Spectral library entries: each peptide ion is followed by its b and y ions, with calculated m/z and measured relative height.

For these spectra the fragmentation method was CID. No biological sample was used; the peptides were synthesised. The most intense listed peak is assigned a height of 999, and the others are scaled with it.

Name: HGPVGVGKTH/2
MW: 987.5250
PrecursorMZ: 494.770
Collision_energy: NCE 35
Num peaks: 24
156.077 391 y1
195.088 348 b2
224.619 29 b5++
257.124 188 y2
274.153 14 b6++
292.140 29 b3
349.203 14 y7++
366.711 14 b8++
385.219 72 y3
391.209 87 b4
397.730 58 y8++
417.235 130 b9++
426.240 999 y9++
442.241 188 y4
448.230 87 b5
541.309 72 y5
547.299 188 b6
598.331 174 y6
604.320 72 b7
697.399 101 y7
732.415 449 b8
794.452 579 y8
833.463 217 b9
851.473 420 y9

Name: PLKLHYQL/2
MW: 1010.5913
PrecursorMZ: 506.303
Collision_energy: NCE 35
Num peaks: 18
211.144 170 b2
226.665 10 b4++
260.160 70 y2
337.187 40 y5++
339.239 100 b3
376.726 130 b6++
401.235 60 y6++
423.224 260 y3
440.756 999 b7++
452.323 120 b4
457.777 100 y7++
560.283 170 y4
589.382 360 b5
673.367 190 y5
752.445 260 b6
801.462 549 y6
880.504 40 b7
914.546 100 y7

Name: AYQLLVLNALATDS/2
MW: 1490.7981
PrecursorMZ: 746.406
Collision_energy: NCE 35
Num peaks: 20
221.077 30 y2
322.124 70 y3
363.166 40 b3
393.162 120 y4
476.250 180 b4
506.246 90 y5
577.283 70 y6
589.334 400 b5
688.403 999 b6
691.326 260 y7
801.487 290 b7
804.410 819 y8
903.478 390 y9
915.530 60 b8
986.567 130 b9
1016.562 60 y10
1099.651 280 b10
1129.646 20 y11
1170.688 230 b11
1271.736 190 b12

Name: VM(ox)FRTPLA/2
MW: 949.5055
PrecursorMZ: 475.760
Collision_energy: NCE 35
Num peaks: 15
203.139 83 y2
247.111 125 b2
300.192 83 y3
352.708 42 y6++
374.694 83 b6++
394.180 42 b3
401.239 42 y4
426.226 125 y7++
431.236 999 b7++
550.281 42 b4
557.341 62 y5
651.328 125 b5
704.409 500 y6
851.444 21 y7
861.465 42 b7

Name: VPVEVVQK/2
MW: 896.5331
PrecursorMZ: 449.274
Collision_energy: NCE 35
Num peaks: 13
197.128 50 b2
296.197 10 b3
351.213 20 y6++
374.240 10 y3
399.740 999 y7++
425.239 20 b4
473.308 30 y4
524.308 10 b5
602.351 70 y5
623.376 10 b6
701.419 150 y6
751.435 20 b7
798.472 60 y7

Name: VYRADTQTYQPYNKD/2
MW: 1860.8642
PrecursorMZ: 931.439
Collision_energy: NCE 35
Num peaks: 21
376.183 50 y3
419.240 20 b3
539.246 30 y4
549.764 10 b9++
605.304 260 b5
613.794 30 b10++
636.299 470 y5
706.352 20 b6
743.852 20 b12++
764.357 20 y6
800.374 40 y13++
800.873 20 b13++
834.410 100 b7
864.921 50 b14++
881.905 20 y14++
1028.468 50 y8
1098.521 200 b9
1226.580 999 b10
1257.575 130 y10
1486.696 110 b12
1600.739 70 b13

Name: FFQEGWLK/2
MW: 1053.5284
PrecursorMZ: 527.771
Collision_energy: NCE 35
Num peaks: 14
260.197 50 y2
295.144 270 b2
380.703 60 y6++
423.203 90 b3
446.276 30 y3
454.237 50 y7++
503.298 130 y4
552.245 50 b4
609.267 10 b5
632.340 290 y5
760.399 999 y6
795.346 40 b6
907.467 70 y7
908.430 90 b7

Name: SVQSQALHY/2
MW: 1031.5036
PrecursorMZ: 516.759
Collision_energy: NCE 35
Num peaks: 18
182.081 50 y1
187.108 140 b2
315.166 140 b3
316.164 20 y5++
319.140 280 y2
402.198 40 b4
423.709 999 y7++
426.222 669 b8++
432.224 120 y3
473.243 20 y8++
503.261 240 y4
530.257 50 b5
601.294 70 b6
631.320 80 y5
714.378 160 b7
718.352 400 y6
846.410 410 y7
851.437 80 b8

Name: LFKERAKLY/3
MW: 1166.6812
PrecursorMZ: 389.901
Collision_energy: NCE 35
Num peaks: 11
182.081 80 y1
261.160 60 b2
295.165 30 y2
325.703 30 y5++
337.703 10 b5++
373.221 20 b6++
437.269 100 b7++
454.272 999 y7++
494.297 90 y4
527.806 979 y8++
779.441 20 y6